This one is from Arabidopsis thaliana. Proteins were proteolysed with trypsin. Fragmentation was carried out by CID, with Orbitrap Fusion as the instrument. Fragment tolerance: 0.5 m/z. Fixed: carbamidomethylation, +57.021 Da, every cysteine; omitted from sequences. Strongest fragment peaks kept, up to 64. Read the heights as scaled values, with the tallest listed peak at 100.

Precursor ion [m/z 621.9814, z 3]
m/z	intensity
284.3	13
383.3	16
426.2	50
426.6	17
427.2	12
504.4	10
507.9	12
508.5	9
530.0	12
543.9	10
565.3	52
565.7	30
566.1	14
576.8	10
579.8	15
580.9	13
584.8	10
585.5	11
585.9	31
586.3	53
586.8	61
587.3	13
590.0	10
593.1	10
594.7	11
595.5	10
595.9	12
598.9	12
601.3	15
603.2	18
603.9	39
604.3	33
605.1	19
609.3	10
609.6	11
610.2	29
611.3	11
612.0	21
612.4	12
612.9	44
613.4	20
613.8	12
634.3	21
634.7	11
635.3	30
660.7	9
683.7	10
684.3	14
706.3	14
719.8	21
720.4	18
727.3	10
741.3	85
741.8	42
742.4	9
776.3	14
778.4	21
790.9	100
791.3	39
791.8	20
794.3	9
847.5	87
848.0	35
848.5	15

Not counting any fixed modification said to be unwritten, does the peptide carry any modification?
Modifications to report: none.

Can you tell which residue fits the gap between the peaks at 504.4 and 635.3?
Observed difference: 130.9. Matching residue: methionine (M). Residue mass: 131.0.

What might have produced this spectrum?
1) GLLVDVDGFNKAMEEAR (99%)

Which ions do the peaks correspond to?
- y4, 504.4
- y5, 635.3
- y6, 706.3
- y10^2, 576.8
- y11^2, 634.3
- y12^2, 683.7
- y13^2, 741.3
- y14^2, 790.9
- y15^2, 847.5
- y15^3, 565.3
- b3, 284.3
- b4, 383.3
- b11^2, 579.8

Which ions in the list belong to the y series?
y4, y5, y6, y10, y11, y12, y13, y14 and y15.

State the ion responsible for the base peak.
The peak at m/z 790.9 is the ion y14^2, which here means the last 14 residues (VDVDGFNKAMEEAR), charge 2+.

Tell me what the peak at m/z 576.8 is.
The peak at m/z 576.8 is y10^2: the last 10 residues (GFNKAMEEAR), charge 2+.

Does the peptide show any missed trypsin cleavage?
1 altogether: after K11.